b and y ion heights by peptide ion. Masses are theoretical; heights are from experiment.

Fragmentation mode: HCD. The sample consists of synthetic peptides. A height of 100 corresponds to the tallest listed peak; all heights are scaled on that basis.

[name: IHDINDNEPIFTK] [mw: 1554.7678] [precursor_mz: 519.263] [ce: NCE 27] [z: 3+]
peak | peak_mz | Height | Annotation
1 | 147.11 | 7 | y1
2 | 198.12 | 1 | y3^2
3 | 248.16 | 12 | y2
4 | 251.15 | 11 | b2
5 | 297.16 | 4 | b5^2
6 | 303.19 | 34 | y5^2
7 | 354.67 | 6 | b6^2
8 | 366.18 | 11 | b3
9 | 395.23 | 27 | y3
10 | 411.69 | 6 | b7^2
11 | 424.73 | 1 | y7^2
12 | 476.21 | 12 | b8^2
13 | 479.26 | 12 | b4
14 | 508.31 | 16 | y4
15 | 524.74 | 1 | b9^2
16 | 593.30 | 14 | b5
17 | 605.37 | 100 | y5
18 | 705.34 | 1 | b12^2
19 | 708.33 | 19 | b6
20 | 734.41 | 9 | y6
21 | 822.37 | 20 | b7
22 | 848.45 | 3 | y7
23 | 951.42 | 9 | b8
24 | 963.48 | 1 | y8
25 | 1161.55 | 1 | b10
$$$$

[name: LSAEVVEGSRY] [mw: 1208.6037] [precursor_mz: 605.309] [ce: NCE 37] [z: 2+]
peak | peak_mz | Height | Annotation
1 | 182.08 | 5 | y1
2 | 201.12 | 25 | b2
3 | 272.16 | 7 | b3
4 | 338.18 | 5 | y2
5 | 401.20 | 14 | b4
6 | 425.21 | 4 | y3
7 | 482.24 | 50 | y4
8 | 500.27 | 4 | b5
9 | 611.28 | 56 | y5
10 | 710.35 | 100 | y6
11 | 809.42 | 61 | y7
12 | 938.46 | 30 | y8
13 | 1009.49 | 39 | y9
14 | 1096.53 | 39 | y10
$$$$

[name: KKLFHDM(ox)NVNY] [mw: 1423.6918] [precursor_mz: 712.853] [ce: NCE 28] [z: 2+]
peak | peak_mz | Height | Annotation
1 | 182.08 | 17 | y1
2 | 257.20 | 9 | b2
3 | 296.12 | 44 | y2
4 | 370.28 | 12 | b3
5 | 515.76 | 24 | b8^2
6 | 517.35 | 13 | b4
7 | 565.29 | 67 | b9^2
8 | 622.32 | 100 | b10^2
9 | 648.81 | 5 | y10^2
10 | 654.41 | 16 | b5
11 | 769.44 | 13 | b6
12 | 908.36 | 16 | y7
13 | 1030.51 | 5 | b8
14 | 1055.43 | 8 | y8
15 | 1129.58 | 26 | b9
16 | 1168.51 | 6 | y9
$$$$

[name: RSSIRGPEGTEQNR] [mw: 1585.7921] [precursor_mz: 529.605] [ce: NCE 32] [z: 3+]
peak | peak_mz | Height | Annotation
1 | 175.12 | 31 | y1
2 | 244.14 | 2 | b2
3 | 289.16 | 4 | y2
4 | 300.68 | 39 | b5^2
5 | 324.16 | 3 | y5^2
6 | 329.19 | 14 | b6^2
7 | 331.17 | 5 | b3
8 | 417.22 | 34 | y3
9 | 442.24 | 56 | b8^2
10 | 444.26 | 11 | b4
11 | 465.72 | 14 | y8^2
12 | 470.75 | 8 | b9^2
13 | 494.23 | 8 | y9^2
14 | 521.28 | 26 | b10^2
15 | 546.26 | 17 | y4
16 | 585.80 | 78 | b11^2
17 | 628.82 | 6 | y11^2
18 | 647.31 | 12 | y5
19 | 649.83 | 37 | b12^2
20 | 672.34 | 19 | y12^2
21 | 704.33 | 61 | y6
22 | 706.85 | 60 | b13^2
23 | 715.85 | 100 | y13^2
24 | 833.37 | 12 | y7
25 | 930.43 | 12 | y8
26 | 987.45 | 27 | y9
$$$$

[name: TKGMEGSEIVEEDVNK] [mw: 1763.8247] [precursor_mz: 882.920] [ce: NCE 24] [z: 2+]
peak | peak_mz | Height | Annotation
1 | 230.15 | 48 | b2
2 | 261.16 | 60 | y2
3 | 360.22 | 19 | y3
4 | 547.25 | 30 | b5
5 | 604.28 | 21 | b6
6 | 604.29 | 21 | y5
7 | 733.34 | 31 | y6
8 | 832.40 | 60 | y15^2
9 | 832.40 | 60 | y7
10 | 933.43 | 22 | b9
11 | 945.49 | 20 | y8
12 | 1074.53 | 22 | y9
13 | 1218.58 | 100 | y11
14 | 1347.63 | 25 | y12
15 | 1405.62 | 25 | b13
16 | 1535.69 | 54 | y14
$$$$

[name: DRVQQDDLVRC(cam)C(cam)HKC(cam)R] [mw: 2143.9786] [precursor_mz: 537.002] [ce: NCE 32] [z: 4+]
peak | peak_mz | Height | Annotation
1 | 175.12 | 71 | y1
2 | 272.14 | 22 | b2
3 | 335.15 | 32 | y2
4 | 371.20 | 29 | b3
5 | 430.21 | 98 | y9^3
6 | 463.24 | 64 | y3
7 | 468.55 | 100 | y10^3
8 | 499.26 | 95 | b4
9 | 506.90 | 17 | y11^3
10 | 538.74 | 29 | y7^2
11 | 588.27 | 57 | y8^2
12 | 600.30 | 30 | y4
13 | 644.81 | 48 | y9^2
14 | 702.33 | 79 | y10^2
15 | 742.35 | 53 | b6
16 | 759.84 | 73 | y11^2
17 | 760.33 | 61 | y5
18 | 823.87 | 21 | y12^2
19 | 857.37 | 36 | b7
$$$$

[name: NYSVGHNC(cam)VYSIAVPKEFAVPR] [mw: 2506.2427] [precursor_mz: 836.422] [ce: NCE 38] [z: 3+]
peak | peak_mz | Height | Annotation
1 | 175.12 | 17 | y1
2 | 272.17 | 14 | y2
3 | 278.11 | 15 | b2
4 | 365.15 | 5 | b3
5 | 371.24 | 4 | y3
6 | 442.28 | 5 | y4
7 | 466.69 | 5 | b8^2
8 | 472.27 | 11 | y8^2
9 | 516.22 | 5 | b9^2
10 | 589.35 | 22 | y5
11 | 641.27 | 4 | b11^2
12 | 658.29 | 5 | b6
13 | 718.39 | 25 | y6
14 | 846.48 | 10 | y7
15 | 943.54 | 100 | y8
16 | 1031.44 | 10 | b9
17 | 1042.60 | 9 | y9
18 | 1113.64 | 17 | y10
19 | 1194.50 | 5 | b10
20 | 1313.76 | 9 | y12
$$$$

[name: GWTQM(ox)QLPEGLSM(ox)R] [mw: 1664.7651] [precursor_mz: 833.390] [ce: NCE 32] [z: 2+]
peak | peak_mz | Height | Annotation
1 | 175.12 | 4 | y1
2 | 244.11 | 14 | b2
3 | 322.15 | 1 | y2
4 | 345.16 | 3 | b3
5 | 403.20 | 1 | y7^2
6 | 409.19 | 11 | y3
7 | 473.21 | 2 | b4
8 | 522.27 | 2 | y4
9 | 579.29 | 11 | y5
10 | 597.29 | 1 | y10^2
11 | 620.25 | 3 | b5
12 | 708.33 | 4 | y6
13 | 711.84 | 1 | y12^2
14 | 748.31 | 2 | b6
15 | 805.39 | 100 | y7
16 | 861.39 | 6 | b7
17 | 918.47 | 18 | y8
18 | 1046.53 | 14 | y9
19 | 1193.57 | 9 | y10
20 | 1321.62 | 2 | y11
$$$$

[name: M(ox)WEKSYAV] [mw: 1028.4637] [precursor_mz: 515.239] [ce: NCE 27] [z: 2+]
peak | peak_mz | Height | Annotation
1 | 118.09 | 100 | y1
2 | 189.12 | 79 | y2
3 | 334.12 | 34 | b2
4 | 456.70 | 22 | b7^2
5 | 463.16 | 20 | b3
6 | 567.31 | 16 | y5
7 | 678.29 | 21 | b5
8 | 696.36 | 53 | y6
9 | 841.35 | 43 | b6
10 | 882.44 | 23 | y7
11 | 912.39 | 70 | b7
$$$$

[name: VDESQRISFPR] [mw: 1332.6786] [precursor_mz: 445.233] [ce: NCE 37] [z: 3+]
peak | peak_mz | Height | Annotation
1 | 175.12 | 19 | y1
2 | 215.10 | 12 | b2
3 | 272.17 | 20 | y2
4 | 388.23 | 5 | y6^2
5 | 419.24 | 11 | y3
6 | 452.26 | 7 | y7^2
7 | 495.78 | 43 | y8^2
8 | 506.27 | 36 | y4
9 | 560.30 | 77 | y9^2
10 | 617.81 | 100 | y10^2
11 | 619.36 | 27 | y5
$$$$

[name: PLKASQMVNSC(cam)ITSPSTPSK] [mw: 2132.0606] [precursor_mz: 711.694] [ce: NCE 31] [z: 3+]
peak | peak_mz | Height | Annotation
1 | 147.11 | 14 | y1
2 | 211.14 | 7 | b2
3 | 234.14 | 7 | y2
4 | 308.67 | 13 | y6^2
5 | 313.19 | 3 | b6^2
6 | 331.20 | 57 | y3
7 | 339.24 | 8 | b3
8 | 378.71 | 6 | b7^2
9 | 410.28 | 3 | b4
10 | 428.24 | 6 | b8^2
11 | 432.25 | 6 | y4
12 | 485.26 | 10 | b9^2
13 | 519.28 | 3 | y5
14 | 528.78 | 9 | b10^2
15 | 608.79 | 2 | b11^2
16 | 616.33 | 64 | y6
17 | 625.37 | 9 | b6
18 | 703.36 | 44 | y7
19 | 756.41 | 22 | b7
20 | 804.41 | 100 | y8
21 | 855.48 | 20 | b8
22 | 917.49 | 39 | y9
23 | 969.52 | 8 | b9
24 | 1056.55 | 3 | b10
25 | 1077.52 | 18 | y10
26 | 1164.56 | 14 | y11
27 | 1216.58 | 6 | b11
28 | 1278.60 | 18 | y12
$$$$

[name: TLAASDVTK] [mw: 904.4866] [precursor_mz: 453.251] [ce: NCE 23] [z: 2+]
peak | peak_mz | Height | Annotation
1 | 147.11 | 1 | y1
2 | 215.14 | 35 | b2
3 | 248.16 | 1 | y2
4 | 286.18 | 6 | b3
5 | 346.18 | 1 | y7^2
6 | 347.23 | 1 | y3
7 | 357.21 | 1 | b4
8 | 402.73 | 3 | y8^2
9 | 444.25 | 2 | b5
10 | 462.26 | 1 | y4
11 | 549.29 | 5 | y5
12 | 559.27 | 1 | b6
13 | 620.33 | 15 | y6
14 | 658.34 | 1 | b7
15 | 691.36 | 100 | y7
16 | 759.39 | 1 | b8
17 | 804.45 | 2 | y8
$$$$

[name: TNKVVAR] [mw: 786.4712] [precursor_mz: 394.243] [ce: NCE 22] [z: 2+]
peak | peak_mz | Height | Annotation
1 | 175.12 | 6 | y1
2 | 216.10 | 40 | b2
3 | 246.16 | 11 | y2
4 | 286.70 | 32 | y5^2
5 | 343.72 | 32 | y6^2
6 | 344.19 | 3 | b3
7 | 345.22 | 53 | y3
8 | 443.26 | 16 | b4
9 | 444.29 | 100 | y4
10 | 572.39 | 79 | y5
$$$$